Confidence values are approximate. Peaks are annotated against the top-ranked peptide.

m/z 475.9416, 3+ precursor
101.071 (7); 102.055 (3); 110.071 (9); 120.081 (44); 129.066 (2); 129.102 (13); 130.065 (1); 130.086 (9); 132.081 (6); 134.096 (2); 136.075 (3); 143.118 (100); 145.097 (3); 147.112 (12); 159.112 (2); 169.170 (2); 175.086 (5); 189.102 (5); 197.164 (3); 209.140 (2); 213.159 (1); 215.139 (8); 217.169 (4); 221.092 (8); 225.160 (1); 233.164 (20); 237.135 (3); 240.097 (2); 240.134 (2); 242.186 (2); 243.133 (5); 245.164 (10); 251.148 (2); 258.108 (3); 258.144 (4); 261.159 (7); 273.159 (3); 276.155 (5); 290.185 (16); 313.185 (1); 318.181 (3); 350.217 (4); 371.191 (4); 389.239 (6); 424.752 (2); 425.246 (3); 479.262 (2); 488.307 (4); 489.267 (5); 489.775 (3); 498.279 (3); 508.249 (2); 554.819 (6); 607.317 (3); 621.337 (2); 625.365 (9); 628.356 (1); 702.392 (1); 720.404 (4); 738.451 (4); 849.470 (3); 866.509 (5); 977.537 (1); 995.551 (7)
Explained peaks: y1 = 147.112, y2 = 276.155, y3 = 389.239, y4 = 488.307, y5 = 625.365, y5++ = 313.185, y6 = 738.451, y7 = 866.509, y8 = 995.551, y8++ = 498.279, y9++ = 554.819, y10++ = 628.356, b2 = 318.181, y1-H2O = 129.102, y1-NH3 = 130.086, y2-H2O = 258.144, y7-H2O++ = 424.752, y7-NH3++ = 425.246, y8-H2O = 977.537, a1 = 143.118, a2 = 290.185, int. HV-CO = 209.140, int. VL = 213.159, int. LE-CO = 215.139, int. FL-CO = 233.164, int. HV = 237.135, int. EQ-H2O = 240.097, int. LE = 243.133, int. IH = 251.148, int. EQ = 258.108, int. FL = 261.159, int. IHV = 350.217, int. LEQ = 371.191, int. HVLE = 479.262, int. EQIH = 508.249, imm Q = 101.071, imm E = 102.055, imm H = 110.071, imm F = 120.081
Putative peptide: (cam)-LFLEQIHVLEK (confidence 90%)
Modified residues: carbamidomethylation on the N-terminus | Monoisotopic mass: 1424.8028 Da | Error: +0.2 ppm | Share of listed intensity explained: 80%

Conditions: Conditions of this sample: material: liver. Cleavage enzyme: trypsin. The technique used to fragment the peptides was HCD.